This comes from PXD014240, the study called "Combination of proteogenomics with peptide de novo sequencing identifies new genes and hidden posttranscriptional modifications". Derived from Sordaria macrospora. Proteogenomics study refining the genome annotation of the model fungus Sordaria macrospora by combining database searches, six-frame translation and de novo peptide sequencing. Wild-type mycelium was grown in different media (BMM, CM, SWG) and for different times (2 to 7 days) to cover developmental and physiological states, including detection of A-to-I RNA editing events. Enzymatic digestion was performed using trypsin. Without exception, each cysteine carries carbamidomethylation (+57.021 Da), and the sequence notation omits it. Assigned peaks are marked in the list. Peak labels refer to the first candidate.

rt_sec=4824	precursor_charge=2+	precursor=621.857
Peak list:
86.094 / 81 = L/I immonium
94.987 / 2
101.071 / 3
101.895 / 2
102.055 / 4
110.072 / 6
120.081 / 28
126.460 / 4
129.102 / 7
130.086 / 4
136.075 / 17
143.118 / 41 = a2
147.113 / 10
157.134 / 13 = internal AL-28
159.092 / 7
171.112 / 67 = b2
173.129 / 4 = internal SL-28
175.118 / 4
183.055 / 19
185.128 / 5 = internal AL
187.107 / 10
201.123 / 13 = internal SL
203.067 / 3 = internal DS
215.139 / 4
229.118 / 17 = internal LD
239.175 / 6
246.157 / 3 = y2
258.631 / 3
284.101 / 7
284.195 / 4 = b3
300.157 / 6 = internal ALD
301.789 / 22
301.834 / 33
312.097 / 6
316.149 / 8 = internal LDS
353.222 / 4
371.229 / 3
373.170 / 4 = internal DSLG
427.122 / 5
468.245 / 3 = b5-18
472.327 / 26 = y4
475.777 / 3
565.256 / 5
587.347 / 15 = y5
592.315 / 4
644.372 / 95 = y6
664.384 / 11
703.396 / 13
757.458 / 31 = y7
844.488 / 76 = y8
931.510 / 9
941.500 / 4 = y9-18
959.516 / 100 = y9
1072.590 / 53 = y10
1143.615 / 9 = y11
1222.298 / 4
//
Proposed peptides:
1) VALDSLGDLLRA (prob. 99%)
Molecular formula: C54H95N15O18
Calculated mass: 1241.6980 Da
Explained intensity: 72%
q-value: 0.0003
Protein match: Calmodulin (SMACR_04743, A0A8S9A6H6)
Protein's organism: Sordaria macrospora
Measured neutral mass: 1241.699 Da
Stretches of unproven order: R11-A12